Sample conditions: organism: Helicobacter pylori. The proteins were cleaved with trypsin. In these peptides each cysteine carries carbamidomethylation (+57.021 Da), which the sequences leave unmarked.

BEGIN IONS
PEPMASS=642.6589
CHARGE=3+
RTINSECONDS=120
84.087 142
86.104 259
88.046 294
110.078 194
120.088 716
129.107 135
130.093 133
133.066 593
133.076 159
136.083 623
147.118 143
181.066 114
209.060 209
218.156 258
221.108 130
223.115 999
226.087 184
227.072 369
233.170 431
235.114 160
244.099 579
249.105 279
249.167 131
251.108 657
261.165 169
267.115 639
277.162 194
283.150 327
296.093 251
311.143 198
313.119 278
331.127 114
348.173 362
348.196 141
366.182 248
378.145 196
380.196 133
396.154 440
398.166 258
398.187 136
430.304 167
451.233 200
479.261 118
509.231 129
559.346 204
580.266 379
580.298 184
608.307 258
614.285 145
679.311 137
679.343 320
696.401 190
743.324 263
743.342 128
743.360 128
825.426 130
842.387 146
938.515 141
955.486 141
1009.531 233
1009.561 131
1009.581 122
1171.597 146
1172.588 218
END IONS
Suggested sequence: DQSYFLYALEHEVIAK 0.99
Modified residues: none
Backbone bonds with an ion: 11 of 15
Protein: tRNA-specific 2-thiouridylase MnmA (mnmA, O25893)
Residues: 139-154
Organism: Helicobacter pylori
Neutral mass: 1924.955 Da
Fragment matches: 147.118 is y1, 218.156 is y2, 430.304 is y4, 559.346 is y5, 696.401 is y6, 825.426 is y7, 938.515 is y8, 1009.561 is y9, 1172.588 is y10, 244.099 is b2, 331.127 is b3, 226.087 is b2-H2O, 227.072 is b2-NH3, 313.119 is b3-H2O